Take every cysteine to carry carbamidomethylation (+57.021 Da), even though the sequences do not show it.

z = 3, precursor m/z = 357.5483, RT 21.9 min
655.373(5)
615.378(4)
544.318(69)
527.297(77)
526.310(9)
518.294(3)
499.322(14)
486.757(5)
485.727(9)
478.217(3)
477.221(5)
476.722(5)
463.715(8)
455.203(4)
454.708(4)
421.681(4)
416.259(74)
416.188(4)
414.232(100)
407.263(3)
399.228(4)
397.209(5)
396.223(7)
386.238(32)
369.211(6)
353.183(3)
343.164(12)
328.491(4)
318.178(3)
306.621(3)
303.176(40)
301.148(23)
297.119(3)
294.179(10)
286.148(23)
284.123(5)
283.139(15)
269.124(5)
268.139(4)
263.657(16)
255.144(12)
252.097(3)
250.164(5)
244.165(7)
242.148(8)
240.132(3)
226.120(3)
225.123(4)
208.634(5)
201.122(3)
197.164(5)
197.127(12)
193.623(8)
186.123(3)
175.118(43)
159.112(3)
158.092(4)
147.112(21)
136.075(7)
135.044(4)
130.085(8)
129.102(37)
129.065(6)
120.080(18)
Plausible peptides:
  KGDIIQIQR - 99%
Modifications: none | Calculated monoisotopic mass: 1069.6244 Da | Error: -1.2 ppm | Bonds covered: 7 of 8 | Order taken from the database: K1-G2
What each peak is: y1 = 175.118; y2 = 303.176; y3 = 416.259; y3^2 = 208.634; y4 = 544.318; b2 = 186.123; b3 = 301.148; b4 = 414.232; b6 = 655.373; y1-NH3 = 158.092; y2-NH3 = 286.148; y3-NH3 = 399.228; y4-H2O = 526.310; b3-H2O = 283.139; b3-NH3 = 284.123; b4-H2O = 396.223; b4-NH3 = 397.209; a4 = 386.238; int. IQ = 242.148

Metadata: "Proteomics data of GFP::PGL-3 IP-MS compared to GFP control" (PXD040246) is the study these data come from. The sample originates from Caenorhabditis elegans. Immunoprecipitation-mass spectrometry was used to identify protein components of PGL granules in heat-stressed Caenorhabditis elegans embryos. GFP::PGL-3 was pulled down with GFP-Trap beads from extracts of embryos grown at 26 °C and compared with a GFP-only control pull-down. Sample conditions: material: embryos; treatment: heat stress (26 °C); extract: GFP-Trap immunoprecipitation. Digested with trypsin. These are HCD spectra acquired on Orbitrap Exploris 480.